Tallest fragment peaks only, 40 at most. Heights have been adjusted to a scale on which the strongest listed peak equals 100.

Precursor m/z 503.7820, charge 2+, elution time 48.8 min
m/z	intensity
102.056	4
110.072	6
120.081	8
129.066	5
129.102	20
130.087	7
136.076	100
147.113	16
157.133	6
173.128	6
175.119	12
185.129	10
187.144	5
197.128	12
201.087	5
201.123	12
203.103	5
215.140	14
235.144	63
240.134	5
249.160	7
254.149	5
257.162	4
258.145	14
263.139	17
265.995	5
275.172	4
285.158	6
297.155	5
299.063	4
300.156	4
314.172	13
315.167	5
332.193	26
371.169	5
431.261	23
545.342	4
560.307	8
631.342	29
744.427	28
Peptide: VYLAEVGQK
Confidence in the match: very strong, 99%
Share of listed intensity explained: 77%; Backbone bonds with an ion: 7 of 8; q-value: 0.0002; Order not shown by the fragments: V1-Y2
Fragment annotation:
immonium E 102.06
y1-H2O 129.10
y1-NH3 130.09
immonium Y 136.08
y1 147.11
int LA-CO 157.13
int LA 185.13
int AE 201.09
a2 235.14
y2-H2O 257.16
y2-NH3 258.15
b2 263.14
y2 275.17
int VGQ 285.16
int AEV 300.16
int LAE 314.17
y3-NH3 315.17
y3 332.19
y4 431.26
y5 560.31
y6 631.34
y7 744.43

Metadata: Species of origin: Ixodes scapularis. The sample: material: salivary gland extracellular vesicles; time: partially fed adult female, 24 hours ex vivo culture; medium: L15C300 vesicle-free medium; extract: sucrose gradient vesicle fraction. Enzyme: trypsin. Mass spectrometer: Q Exactive HF.